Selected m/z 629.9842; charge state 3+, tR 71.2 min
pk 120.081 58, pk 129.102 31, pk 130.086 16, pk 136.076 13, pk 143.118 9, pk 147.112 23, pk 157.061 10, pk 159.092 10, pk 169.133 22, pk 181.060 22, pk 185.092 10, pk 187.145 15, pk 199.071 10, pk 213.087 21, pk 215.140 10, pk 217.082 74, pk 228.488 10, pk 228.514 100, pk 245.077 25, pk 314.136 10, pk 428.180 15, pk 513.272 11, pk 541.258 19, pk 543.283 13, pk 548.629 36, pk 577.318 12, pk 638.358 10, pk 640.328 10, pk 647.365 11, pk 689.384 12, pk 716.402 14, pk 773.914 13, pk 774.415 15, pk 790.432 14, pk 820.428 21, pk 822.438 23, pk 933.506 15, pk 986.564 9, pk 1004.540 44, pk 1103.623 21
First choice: DEPDTNLVALMKEEGVK
How sure: 0.99
Alternatives: nothing close
Mods: none | Elemental formula: C80H134N20O30S | Monoisotopic mass: 1886.9295 Da | Precursor mass error: +0.6 ppm | Explained intensity: 54% | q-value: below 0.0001 | Protein: Activator of 90 kDa heat shock protein ATPase homolog 1 (AHSA1, O95433) | Residues: 126-142 | Precursor neutral mass: 1886.931 Da | Residues whose order the peaks leave open: D1-E2, T5-L7, K12-V16
Annotated peaks:
ion	m/z
y1-H2O	129.102
y1-NH3	130.086
y1	147.112
a2	217.082
b2	245.077
a3	314.136
internal PDTN	428.180
internal PDTNL	541.258
y5-H2O	543.283
y15³⁺	548.629
internal PDTNLV	640.328
y6	689.384
y13²⁺	716.402
y14²⁺	773.914
y14²⁺ iso1	774.415
y7	820.428
y15²⁺	822.438
y8	933.506
y9	1004.540
y10	1103.623

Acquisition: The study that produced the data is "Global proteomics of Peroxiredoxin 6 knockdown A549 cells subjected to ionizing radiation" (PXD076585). Organism: Homo sapiens. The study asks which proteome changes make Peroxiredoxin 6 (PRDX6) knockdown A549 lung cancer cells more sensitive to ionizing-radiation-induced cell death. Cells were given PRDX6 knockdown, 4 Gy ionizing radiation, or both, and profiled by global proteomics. Recorded for this sample: strain: A549; material: cells. Digestion of the proteins employed trypsin. Spectra were recorded on Orbitrap Exploris 480 using HCD fragmentation.